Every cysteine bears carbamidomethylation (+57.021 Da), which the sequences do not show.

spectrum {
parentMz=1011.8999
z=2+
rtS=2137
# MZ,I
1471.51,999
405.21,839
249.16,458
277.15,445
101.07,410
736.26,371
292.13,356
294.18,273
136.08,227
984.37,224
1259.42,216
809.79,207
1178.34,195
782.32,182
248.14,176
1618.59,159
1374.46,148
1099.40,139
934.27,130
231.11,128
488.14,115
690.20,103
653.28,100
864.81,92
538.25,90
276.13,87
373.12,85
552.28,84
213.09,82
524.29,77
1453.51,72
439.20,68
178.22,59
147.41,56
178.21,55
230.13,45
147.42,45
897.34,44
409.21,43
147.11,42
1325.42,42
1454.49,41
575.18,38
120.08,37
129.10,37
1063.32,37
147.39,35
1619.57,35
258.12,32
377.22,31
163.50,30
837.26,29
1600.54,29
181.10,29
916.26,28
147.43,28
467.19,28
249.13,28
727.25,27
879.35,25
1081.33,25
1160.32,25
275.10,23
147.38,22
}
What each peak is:
ion	m/z
y1 +K	147.11
y2 +F	294.18
y3 +D	409.21
y4 +E	538.25
y5 +D	653.28
y6 +E	782.32
y7 +D	897.34
y8 +S	984.37
y9 +D	1099.40
y10 +C	1259.42
y11 +D	1374.46
y12 +P	1471.51
y12^2+	736.26
y13 +F	1618.59
y13^2+	809.79
b2 +IY	277.15
b3 +Q	405.21
b4 +F	552.28
y1-H2O	129.10
y12-H2O	1453.51
y12-NH3	1454.49
y12-H2O^2+	727.25
y14-H2O^2+	864.81
a2	249.16
a3	377.22
a4	524.29
int. PD	213.09
int. QF-CO	248.14
int. QF	276.13
int. YQ	292.13
int. PDC	373.12
int. YQF	439.20
int. PDCD	488.14
int. PDCDS	575.18
int. PDCDSD	690.20
immonium Q	101.07
immonium F	120.08
immonium Y	136.08
y13 iso1	1619.57
Best hit: IYQFPDCDSDEDEDFK (firm, 99%)
Calculated monoisotopic mass: 2021.7837 Da
Error: +0.8 ppm
Backbone bonds with an ion: 14 of 15

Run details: Recorded for this sample: run type: standard; material: synthetic tryptic peptide pool. Acquisition details: instrument Orbitrap Fusion ETD, fragmentation HCD. The peptides are synthetic standards.